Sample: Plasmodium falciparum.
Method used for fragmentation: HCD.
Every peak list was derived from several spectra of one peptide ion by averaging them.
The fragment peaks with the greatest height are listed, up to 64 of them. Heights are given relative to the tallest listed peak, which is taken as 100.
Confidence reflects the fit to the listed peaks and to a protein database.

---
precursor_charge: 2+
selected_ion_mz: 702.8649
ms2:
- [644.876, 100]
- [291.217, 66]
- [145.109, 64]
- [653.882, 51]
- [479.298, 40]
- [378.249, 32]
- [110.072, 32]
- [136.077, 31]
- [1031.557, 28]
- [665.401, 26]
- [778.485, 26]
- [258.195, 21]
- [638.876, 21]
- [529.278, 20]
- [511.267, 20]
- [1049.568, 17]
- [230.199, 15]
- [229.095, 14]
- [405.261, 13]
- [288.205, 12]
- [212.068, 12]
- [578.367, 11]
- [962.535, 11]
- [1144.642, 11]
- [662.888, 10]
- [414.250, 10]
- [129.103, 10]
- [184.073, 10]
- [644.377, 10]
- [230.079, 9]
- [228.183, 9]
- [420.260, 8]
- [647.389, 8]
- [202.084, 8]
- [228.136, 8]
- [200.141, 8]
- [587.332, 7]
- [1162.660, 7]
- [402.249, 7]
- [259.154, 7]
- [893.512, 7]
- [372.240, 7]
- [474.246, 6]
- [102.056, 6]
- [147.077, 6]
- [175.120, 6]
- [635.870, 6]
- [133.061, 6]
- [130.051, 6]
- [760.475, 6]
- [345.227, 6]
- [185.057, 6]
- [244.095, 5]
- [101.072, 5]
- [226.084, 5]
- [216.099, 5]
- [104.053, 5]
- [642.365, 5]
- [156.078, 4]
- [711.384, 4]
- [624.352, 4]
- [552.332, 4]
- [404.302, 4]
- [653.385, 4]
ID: (itraq4)-ISS(ph)DISVTSK(itraq4) (98%)
Modifications: an iTRAQ 4-plex tag on the N-terminus, phosphorylation on S3 and an iTRAQ 4-plex tag on K10; Elemental formula: C51[13C]6H102N13[15N]2O23P; Explained intensity: 46%; Residues the ladder does not order: none
Labelled peaks: y1 +K(itraq4) 291.217 | y2 +S 378.249 | y3 +T 479.298 | y4 +V 578.367 | y5 +S 665.401 | y6 +I 778.485 | y7 +D 893.512 | b1 +(itraq4)-I 258.195 | b2 +S 345.227 | y5-H2O 647.389 | y6-H2O 760.475 | y8-H3PO4 962.535 | y9-H3PO4 1049.568 | b3-H3PO4 414.250 | b4-H3PO4 529.278 | b5-H3PO4 642.365 | a1 230.199 | prec-H3PO4++ 653.882 | whole tag 145.109